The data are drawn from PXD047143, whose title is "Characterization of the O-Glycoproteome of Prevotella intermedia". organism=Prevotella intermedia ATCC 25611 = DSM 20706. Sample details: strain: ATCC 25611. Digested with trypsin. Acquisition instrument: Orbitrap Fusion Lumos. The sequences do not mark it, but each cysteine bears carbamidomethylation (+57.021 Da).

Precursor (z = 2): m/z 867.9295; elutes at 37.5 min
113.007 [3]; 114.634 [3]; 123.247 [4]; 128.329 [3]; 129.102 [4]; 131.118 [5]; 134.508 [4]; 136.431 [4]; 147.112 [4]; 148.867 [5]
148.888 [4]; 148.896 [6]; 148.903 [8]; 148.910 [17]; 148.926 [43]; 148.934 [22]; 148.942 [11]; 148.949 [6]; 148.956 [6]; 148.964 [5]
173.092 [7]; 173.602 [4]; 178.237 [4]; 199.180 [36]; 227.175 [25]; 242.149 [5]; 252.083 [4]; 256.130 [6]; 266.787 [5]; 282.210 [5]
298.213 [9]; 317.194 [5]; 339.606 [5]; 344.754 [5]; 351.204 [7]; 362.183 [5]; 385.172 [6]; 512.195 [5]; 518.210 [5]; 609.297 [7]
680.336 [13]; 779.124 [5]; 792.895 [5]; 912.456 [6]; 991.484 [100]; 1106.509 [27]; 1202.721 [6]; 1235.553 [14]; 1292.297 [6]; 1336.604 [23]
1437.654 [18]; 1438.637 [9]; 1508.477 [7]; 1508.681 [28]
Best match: IIATTEDPAE(me)AYEAAR (85%)
Modifications: methylation on E10; Calculated monoisotopic mass: 1733.8472 Da; Cleavages seen: 10 of 15; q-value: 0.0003; Source protein: Small ribosomal subunit protein uS14 (rpsN, A0A0H5B884); Organism: Prevotella intermedia; Measured neutral mass: 1733.844 Da; Order not shown by the fragments: P8-A9, Y12-E13, A14-R16
Annotation: 173.092 -> int(AT); 199.180 -> a2; 227.175 -> b2; 298.213 -> b3; 317.194 -> y3; 609.297 -> y5; 680.336 -> y6; 912.456 -> b9; 991.484 -> y9; 1106.509 -> y10; 1235.553 -> y11; 1336.604 -> y12; 1437.654 -> y13; 1508.681 -> y14